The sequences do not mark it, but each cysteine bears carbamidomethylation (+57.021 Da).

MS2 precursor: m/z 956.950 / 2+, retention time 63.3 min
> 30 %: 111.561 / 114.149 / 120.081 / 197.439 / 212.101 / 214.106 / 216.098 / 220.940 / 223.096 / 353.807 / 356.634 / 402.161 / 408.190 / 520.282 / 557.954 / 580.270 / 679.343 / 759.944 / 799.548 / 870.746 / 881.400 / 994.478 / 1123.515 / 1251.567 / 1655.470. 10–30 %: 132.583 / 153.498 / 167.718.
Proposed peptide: TNADFLQELSDVTACTK
Reliability: high, 99%
Intensity explained: 52%
Bonds covered: 9 of 16
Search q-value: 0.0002
Protein: tRNA (32-2'-O)-methyltransferase regulator THADA (Thada, A8C756)
Species: Mus musculus
Order not fixed by the main ion series: T1-N2, A3-D4, F5-L6, S10-D11, T13-A14, C15-K17
Fragment ions:
120.081  imm(F)
216.098  b2+
402.161  b4+
408.190  y3+
580.270  y5+
679.343  y6+
881.400  y8+
994.478  y9+
1123.515  y10+
1251.567  y11+

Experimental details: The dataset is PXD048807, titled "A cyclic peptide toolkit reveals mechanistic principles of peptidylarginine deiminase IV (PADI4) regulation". Sampled organism(s): Mus musculus. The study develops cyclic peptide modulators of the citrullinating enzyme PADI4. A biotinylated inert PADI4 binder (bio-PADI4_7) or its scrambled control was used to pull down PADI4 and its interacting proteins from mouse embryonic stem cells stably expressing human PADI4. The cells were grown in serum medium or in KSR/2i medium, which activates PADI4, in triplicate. Recorded for this sample: strain: E14 mouse embryonic stem cells; material: cell lysate; genotype: stable expression of human PADI4; extract: cyclic peptide pull-down. The sample was digested using trypsin. Spectra were acquired by HCD fragmentation; the instrument was Q Exactive.